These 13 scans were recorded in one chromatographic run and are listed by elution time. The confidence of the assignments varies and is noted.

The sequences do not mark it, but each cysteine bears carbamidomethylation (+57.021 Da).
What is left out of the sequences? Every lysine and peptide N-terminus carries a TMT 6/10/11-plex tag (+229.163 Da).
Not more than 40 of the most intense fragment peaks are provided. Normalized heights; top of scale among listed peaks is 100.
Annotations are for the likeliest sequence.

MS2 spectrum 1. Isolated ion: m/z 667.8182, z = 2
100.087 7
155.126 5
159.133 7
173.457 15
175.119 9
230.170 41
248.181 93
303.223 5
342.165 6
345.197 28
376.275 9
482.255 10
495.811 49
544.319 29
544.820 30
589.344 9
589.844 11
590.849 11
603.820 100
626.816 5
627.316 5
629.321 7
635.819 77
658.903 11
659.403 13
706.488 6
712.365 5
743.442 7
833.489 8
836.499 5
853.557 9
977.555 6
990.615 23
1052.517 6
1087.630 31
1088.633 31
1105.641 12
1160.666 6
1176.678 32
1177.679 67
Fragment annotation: 175.12 [y1], 303.22 [a1], 635.82 [precursor-64^2+], 230.17 [cleaved tag]
Rank 1: TM[+15.9949]EYSM[+15.9949]VGR
Confidence in the match: 0.60
Measured neutral mass: 1333.622 Da

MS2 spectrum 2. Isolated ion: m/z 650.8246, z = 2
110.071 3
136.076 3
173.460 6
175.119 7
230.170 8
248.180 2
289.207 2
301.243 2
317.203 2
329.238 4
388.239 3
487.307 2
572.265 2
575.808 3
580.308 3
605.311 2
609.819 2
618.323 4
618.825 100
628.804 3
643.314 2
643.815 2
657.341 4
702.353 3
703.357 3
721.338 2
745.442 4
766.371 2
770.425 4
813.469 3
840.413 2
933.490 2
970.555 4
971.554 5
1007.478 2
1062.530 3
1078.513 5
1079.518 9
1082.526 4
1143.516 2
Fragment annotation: 175.12 [y1], 580.31 [y4], 766.37 [y6], 317.20 [b1], 388.24 [b2], 721.34 [b5], 657.34 [b5-64], 770.43 [b6-64], 933.49 [b7-64], 1062.53 [b8-64], 289.21 [a1], 618.83 [precursor-64^2+], 136.08 [imm. Y], 230.17 [cleaved tag]
Rank 1: SAM[+15.9949]GELYER
Confidence in the match: 0.90
Bond coverage: 5 of 8
Measured neutral mass: 1299.635 Da

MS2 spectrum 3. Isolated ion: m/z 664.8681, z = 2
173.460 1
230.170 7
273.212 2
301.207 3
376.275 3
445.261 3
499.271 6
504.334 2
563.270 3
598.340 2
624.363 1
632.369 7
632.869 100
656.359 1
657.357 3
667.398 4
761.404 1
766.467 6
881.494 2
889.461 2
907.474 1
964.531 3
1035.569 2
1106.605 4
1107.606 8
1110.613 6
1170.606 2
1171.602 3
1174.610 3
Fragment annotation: 376.28 [y1], 504.33 [y2], 667.40 [y3], 766.47 [y4], 881.49 [y5], 301.21 [b1], 563.27 [b3], 964.53 [y6-64], 499.27 [b3-64], 598.34 [b4-64], 761.40 [b5-64], 889.46 [b6-64], 273.21 [a1], 632.87 [precursor-64^2+], 656.36 [precursor-17^2+], 230.17 [cleaved tag]
Rank 1: AM[+15.9949]DVYQK
Confidence in the match: 0.90
Bond coverage: 6 of 6
Measured neutral mass: 1327.722 Da

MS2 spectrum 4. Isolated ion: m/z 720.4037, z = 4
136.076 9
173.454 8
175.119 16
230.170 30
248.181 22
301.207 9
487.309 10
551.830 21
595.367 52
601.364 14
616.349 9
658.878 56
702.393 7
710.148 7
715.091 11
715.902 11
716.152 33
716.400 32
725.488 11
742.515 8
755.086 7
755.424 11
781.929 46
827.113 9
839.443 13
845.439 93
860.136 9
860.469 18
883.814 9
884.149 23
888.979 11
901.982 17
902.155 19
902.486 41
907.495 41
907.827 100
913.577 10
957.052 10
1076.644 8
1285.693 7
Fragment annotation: 175.12 [y1], 742.52 [y4], 913.58 [y6], 1076.64 [y7], 595.37 [y8^2+], 781.93 [y12^2+], 839.44 [y13^2+], 888.98 [y14^2+], 755.09 [y16^3+], 827.11 [y18^3+], 860.14 [y19^3+], 301.21 [b1], 487.31 [b3], 616.35 [b4], 551.83 [b6^2+], 601.36 [b7^2+], 658.88 [b8^2+], 702.39 [b9^2+], 845.44 [b12^2+], 901.98 [b13^2+], 725.49 [y4-17], 715.90 [precursor-18^4+], 716.15 [precursor-17^4+], 136.08 [imm. Y], 230.17 [cleaved tag], 716.40 [precursor-17^4+ isotope], 755.42 [y16^3+ isotope], 860.47 [y19^3+ isotope]
Rank 1: AVSEKEVDSGNDIYGNPIKR
Confidence in the match: 0.99
Bond coverage: 13 of 19
Measured neutral mass: 2877.586 Da

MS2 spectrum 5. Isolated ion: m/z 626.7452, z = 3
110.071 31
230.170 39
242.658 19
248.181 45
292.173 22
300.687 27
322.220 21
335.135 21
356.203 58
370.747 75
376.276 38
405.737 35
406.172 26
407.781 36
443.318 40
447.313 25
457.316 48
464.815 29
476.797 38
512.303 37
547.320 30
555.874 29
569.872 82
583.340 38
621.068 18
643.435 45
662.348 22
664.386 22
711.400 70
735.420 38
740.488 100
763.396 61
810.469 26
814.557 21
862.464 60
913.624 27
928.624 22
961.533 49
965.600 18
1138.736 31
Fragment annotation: 376.28 [y1], 447.31 [y2], 643.44 [y4], 322.22 [y4^2+], 740.49 [y5], 370.75 [y5^2+], 965.60 [y7], 814.56 [b3], 407.78 [b3^2+], 913.62 [b4], 457.32 [b4^2+], 1138.74 [b6], 569.87 [b6^2+], 621.07 [precursor-17^3+], 230.17 [cleaved tag]
Rank 1: KLNVPQPPVAK
Confidence in the match: 0.99
Bond coverage: 6 of 10
Measured neutral mass: 1877.214 Da

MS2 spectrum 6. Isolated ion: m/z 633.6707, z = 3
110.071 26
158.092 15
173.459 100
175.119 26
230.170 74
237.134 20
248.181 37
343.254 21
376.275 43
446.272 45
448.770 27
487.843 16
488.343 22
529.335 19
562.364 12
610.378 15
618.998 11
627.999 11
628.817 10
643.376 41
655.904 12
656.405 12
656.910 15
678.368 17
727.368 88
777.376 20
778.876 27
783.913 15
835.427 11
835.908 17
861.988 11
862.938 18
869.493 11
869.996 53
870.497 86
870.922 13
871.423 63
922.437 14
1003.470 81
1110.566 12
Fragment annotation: 175.12 [y1], 446.27 [y4], 777.38 [y7], 1003.47 [y9], 628.82 [y11^2+], 778.88 [y13^2+], 343.25 [b1], 529.34 [b2], 643.38 [b3], 448.77 [b5^2+], 727.37 [b10^2+], 783.91 [b11^2+], 862.94 [b13^2+], 158.09 [y1-17], 628.00 [precursor-17^3+], 230.17 [cleaved tag]
Rank 1: LWNPRPESEDLTGR
Confidence in the match: 0.99
Bond coverage: 8 of 13
Measured neutral mass: 1897.990 Da

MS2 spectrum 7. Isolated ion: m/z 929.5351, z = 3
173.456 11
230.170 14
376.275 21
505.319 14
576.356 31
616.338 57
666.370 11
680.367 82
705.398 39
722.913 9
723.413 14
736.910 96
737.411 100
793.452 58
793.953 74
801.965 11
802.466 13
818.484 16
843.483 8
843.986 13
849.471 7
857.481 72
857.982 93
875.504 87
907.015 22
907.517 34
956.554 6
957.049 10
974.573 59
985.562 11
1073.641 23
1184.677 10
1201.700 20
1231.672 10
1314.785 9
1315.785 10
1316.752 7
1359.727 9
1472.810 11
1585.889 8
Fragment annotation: 376.28 [y1], 505.32 [y2], 576.36 [y3], 705.40 [y4], 818.48 [y5], 875.50 [y6], 974.57 [y7], 1073.64 [y8], 1201.70 [y9], 1314.79 [y10], 1231.67 [b7], 616.34 [b7^2+], 1359.73 [b8], 680.37 [b8^2+], 1472.81 [b9], 736.91 [b9^2+], 1585.89 [b10], 793.45 [b10^2+], 857.48 [b11^2+], 907.02 [b12^2+], 956.55 [b13^2+], 1184.68 [y9-17], 230.17 [cleaved tag], 737.41 [b9^2+ isotope], 793.95 [b10^2+ isotope], 857.98 [b11^2+ isotope], 907.52 [b12^2+ isotope], 957.05 [b13^2+ isotope], 1315.79 [y10 isotope]
Rank 1: QKNESADQLIQVVGIEAEK
Confidence in the match: 0.99
Bond coverage: 12 of 18
Measured neutral mass: 2785.583 Da

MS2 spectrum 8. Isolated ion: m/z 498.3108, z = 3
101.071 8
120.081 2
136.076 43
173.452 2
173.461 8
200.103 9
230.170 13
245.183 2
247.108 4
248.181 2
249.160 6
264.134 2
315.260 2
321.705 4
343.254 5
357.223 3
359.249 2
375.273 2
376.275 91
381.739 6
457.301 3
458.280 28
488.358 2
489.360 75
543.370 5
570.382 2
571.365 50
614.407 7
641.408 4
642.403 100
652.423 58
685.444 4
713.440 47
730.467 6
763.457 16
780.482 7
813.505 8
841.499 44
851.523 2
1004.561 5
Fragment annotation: 376.28 [y1], 489.36 [y2], 245.18 [y2^2+], 652.42 [y3], 780.48 [y4], 851.52 [y5], 343.25 [b1], 458.28 [b2], 571.37 [b3], 642.40 [b4], 713.44 [b5], 841.50 [b6], 1004.56 [b7], 359.25 [y1-17], 763.46 [y4-17], 315.26 [a1], 543.37 [a3], 614.41 [a4], 685.44 [a5], 813.51 [a6], 200.10 [AQ internal], 101.07 [imm. Q], 136.08 [imm. Y], 230.17 [cleaved tag]
Rank 1: IDLAAQYIK
Confidence in the match: 0.99
Bond coverage: 8 of 8
Measured neutral mass: 1491.911 Da

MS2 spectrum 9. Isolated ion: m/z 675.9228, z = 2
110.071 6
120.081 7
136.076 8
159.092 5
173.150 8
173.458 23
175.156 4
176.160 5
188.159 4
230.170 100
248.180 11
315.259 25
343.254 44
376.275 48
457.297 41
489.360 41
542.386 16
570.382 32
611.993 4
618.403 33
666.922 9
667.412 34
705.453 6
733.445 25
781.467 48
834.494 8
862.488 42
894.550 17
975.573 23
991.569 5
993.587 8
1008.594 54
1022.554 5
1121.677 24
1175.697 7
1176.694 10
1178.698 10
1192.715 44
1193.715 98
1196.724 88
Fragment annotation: 376.28 [y1], 489.36 [y2], 618.40 [y3], 781.47 [y4], 894.55 [y5], 1008.59 [y6], 343.25 [b1], 457.30 [b2], 570.38 [b3], 733.45 [b4], 862.49 [b5], 975.57 [b6], 991.57 [y6-17], 315.26 [a1], 542.39 [a3], 705.45 [a4], 834.49 [a5], 666.92 [precursor-18^2+], 667.41 [precursor-17^2+], 136.08 [imm. Y], 230.17 [cleaved tag]
Rank 1: LNLYELK
Confidence in the match: 0.99
Bond coverage: 6 of 6
Measured neutral mass: 1349.831 Da

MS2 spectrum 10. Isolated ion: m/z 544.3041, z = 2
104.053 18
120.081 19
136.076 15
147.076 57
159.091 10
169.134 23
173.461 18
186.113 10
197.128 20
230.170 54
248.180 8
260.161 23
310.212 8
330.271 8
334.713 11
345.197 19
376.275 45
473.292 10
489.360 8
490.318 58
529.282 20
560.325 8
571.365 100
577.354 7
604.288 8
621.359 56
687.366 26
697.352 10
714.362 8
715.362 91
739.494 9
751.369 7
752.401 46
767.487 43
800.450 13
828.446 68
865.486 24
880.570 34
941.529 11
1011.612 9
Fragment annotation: 147.08 [y1], 260.16 [y2], 345.20 [b1], 529.28 [b3], 715.36 [b4], 828.45 [b5], 941.53 [b6], 697.35 [b4-18], 687.37 [a4], 800.45 [a5], 159.09 [imm. W], 230.17 [cleaved tag]
Rank 1: DPSWIIQ
Confidence in the match: 0.95
Bond coverage: 5 of 6
Measured neutral mass: 1086.594 Da

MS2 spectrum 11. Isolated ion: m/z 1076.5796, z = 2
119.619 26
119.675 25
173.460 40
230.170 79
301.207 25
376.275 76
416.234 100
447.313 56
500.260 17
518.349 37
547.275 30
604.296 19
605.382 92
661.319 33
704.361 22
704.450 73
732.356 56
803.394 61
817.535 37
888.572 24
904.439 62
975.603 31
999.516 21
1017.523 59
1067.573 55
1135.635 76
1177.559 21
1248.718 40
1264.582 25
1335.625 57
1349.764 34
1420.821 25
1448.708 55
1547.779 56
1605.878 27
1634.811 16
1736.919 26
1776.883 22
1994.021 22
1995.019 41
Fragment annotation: 376.28 [y1], 447.31 [y2], 518.35 [y3], 605.38 [y4], 704.45 [y5], 817.54 [y6], 888.57 [y7], 975.60 [y8], 1135.64 [y9], 1248.72 [y10], 1349.76 [y11], 1605.88 [y15], 1736.92 [y16], 301.21 [b1], 416.23 [b2], 547.28 [b3], 604.30 [b4], 661.32 [b5], 732.36 [b6], 803.39 [b7], 904.44 [b8], 1017.52 [b9], 1177.56 [b10], 1264.58 [b11], 1335.63 [b12], 1448.71 [b13], 1547.78 [b14], 1634.81 [b15], 1776.88 [b17], 999.52 [b9-18], 704.36 [a6], 1067.57 [precursor-18^2+], 230.17 [cleaved tag]
Rank 1: ADMGGAATICSAIVSAAK
Confidence in the match: 0.99
Bond coverage: 17 of 17
Measured neutral mass: 2151.145 Da

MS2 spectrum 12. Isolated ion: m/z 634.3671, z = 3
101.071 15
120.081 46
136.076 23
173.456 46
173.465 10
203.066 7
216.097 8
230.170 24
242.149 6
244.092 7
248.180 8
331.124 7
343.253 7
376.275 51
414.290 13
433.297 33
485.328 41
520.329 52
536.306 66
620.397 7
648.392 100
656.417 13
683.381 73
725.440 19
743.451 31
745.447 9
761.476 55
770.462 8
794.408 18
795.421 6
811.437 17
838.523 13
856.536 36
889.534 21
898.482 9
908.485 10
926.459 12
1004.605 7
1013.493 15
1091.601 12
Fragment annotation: 376.28 [y1], 433.30 [y2], 520.33 [y3], 898.48 [y6], 414.29 [b2], 656.42 [b4], 743.45 [b5], 856.54 [b6], 725.44 [b5-18], 838.52 [b6-18], 216.10 [SQ internal], 101.07 [imm. Q], 120.08 [imm. F], 136.08 [imm. Y], 230.17 [cleaved tag]
Rank 1: AILESLFSQYSGK
Confidence in the match: 0.99
Bond coverage: 8 of 12
Measured neutral mass: 1900.079 Da
Looks chimeric with: IAAYLQSDQFCK (3+), giving 485.33 [b3], 536.31 [y2], 648.39 [b4], 761.48 [b5], 811.44 [y4], 889.53 [b6], 926.46 [y5], 1013.49 [y6]

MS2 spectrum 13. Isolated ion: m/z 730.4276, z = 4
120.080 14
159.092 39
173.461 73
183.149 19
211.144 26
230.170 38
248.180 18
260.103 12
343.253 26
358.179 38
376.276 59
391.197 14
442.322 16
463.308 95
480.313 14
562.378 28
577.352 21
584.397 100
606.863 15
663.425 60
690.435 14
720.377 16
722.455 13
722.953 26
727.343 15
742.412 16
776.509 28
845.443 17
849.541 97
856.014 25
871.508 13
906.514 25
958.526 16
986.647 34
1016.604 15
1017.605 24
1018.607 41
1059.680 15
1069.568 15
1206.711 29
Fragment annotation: 376.28 [y1], 463.31 [y2], 562.38 [y3], 663.43 [y4], 776.51 [y5], 986.65 [y7], 343.25 [b1], 584.40 [b3], 849.54 [b6], 1059.68 [b8], 1206.71 [b9], 183.15 [PI-28 internal], 211.14 [PI internal], 358.18 [PIM[+15.9949] internal], 727.34 [PLDTNW internal], 159.09 [imm. W], 230.17 [cleaved tag]
Rank 1: LLQPPAPIM[+15.9949]PLDTNWPLLTVSK
Confidence in the match: 0.99
Bond coverage: 11 of 21
Measured neutral mass: 2917.681 Da

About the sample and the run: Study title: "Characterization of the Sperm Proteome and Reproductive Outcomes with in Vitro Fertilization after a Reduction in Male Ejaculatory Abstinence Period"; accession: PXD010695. The material is from Homo sapiens. The proteins underwent trypsin digestion. These are HCD spectra acquired on Orbitrap Fusion.